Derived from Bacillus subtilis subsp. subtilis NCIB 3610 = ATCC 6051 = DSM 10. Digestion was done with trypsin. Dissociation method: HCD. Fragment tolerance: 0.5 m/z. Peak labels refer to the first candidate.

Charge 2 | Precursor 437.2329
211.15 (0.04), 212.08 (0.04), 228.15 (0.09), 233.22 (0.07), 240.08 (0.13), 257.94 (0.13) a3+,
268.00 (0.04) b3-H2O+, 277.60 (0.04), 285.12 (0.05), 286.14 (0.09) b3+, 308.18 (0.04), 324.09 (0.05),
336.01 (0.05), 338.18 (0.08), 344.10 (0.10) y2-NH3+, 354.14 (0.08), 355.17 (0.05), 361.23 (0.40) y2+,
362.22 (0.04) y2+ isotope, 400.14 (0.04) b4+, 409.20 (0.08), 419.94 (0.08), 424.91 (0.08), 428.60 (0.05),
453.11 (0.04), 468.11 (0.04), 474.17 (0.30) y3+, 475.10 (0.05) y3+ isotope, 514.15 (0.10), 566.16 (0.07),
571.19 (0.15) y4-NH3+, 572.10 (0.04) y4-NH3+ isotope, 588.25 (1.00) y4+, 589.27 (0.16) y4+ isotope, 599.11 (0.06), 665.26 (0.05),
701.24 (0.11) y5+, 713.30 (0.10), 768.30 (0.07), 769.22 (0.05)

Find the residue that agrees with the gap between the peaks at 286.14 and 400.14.
The gap comes to 114.00. The residue that fits is asparagine (N), residue mass 114.04.

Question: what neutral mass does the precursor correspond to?
The m/z less the proton mass (1.00728), all multiplied by 2, is 872.451 Da.

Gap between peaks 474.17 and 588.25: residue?
For a gap of 114.08, the match is asparagine (N), with residue mass 114.04.

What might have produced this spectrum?
DGLNIWR (98%)

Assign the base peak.
You are looking at y4+ at m/z 588.25, which corresponds to the last 4 residues (NIWR), charge 1+.

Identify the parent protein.
Asparagine synthetase [glutamine-hydrolyzing] 3 (asnO, O05272), residues 216 to 222.

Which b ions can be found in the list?
b3 and b4.